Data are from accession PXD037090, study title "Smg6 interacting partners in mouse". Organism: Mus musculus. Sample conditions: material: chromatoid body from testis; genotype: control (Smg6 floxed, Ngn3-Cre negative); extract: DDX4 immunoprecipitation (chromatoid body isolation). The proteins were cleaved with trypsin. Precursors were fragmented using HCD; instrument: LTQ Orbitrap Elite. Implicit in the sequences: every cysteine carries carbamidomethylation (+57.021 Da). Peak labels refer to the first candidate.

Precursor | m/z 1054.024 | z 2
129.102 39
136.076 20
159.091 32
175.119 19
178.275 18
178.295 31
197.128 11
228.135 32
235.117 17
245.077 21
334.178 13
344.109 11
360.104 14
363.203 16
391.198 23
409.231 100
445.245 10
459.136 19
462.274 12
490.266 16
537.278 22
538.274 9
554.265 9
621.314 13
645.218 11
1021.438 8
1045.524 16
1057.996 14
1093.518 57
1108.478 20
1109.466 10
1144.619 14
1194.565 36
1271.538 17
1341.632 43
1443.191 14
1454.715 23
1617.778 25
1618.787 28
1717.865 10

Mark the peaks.
y1	175.12
y3	409.23
y5	621.31
y9	1093.52
y10	1194.57
y11	1341.63
y12	1454.72
y13	1617.78
b3	228.14
b4	391.20
b5	490.27
a2	129.10
a4	363.20
a5	462.27
internal-PH	235.12
internal-VAY	334.18
imm. Y	136.08
y13 iso1	1618.79

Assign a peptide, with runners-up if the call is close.
GVAYVYLFTPNNFPDPHR (confidence 0.99)

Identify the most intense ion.
m/z 409.231 is assigned as y3, that is, the last 3 residues (PHR), charge 1+.

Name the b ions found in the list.
b3, b4 and b5.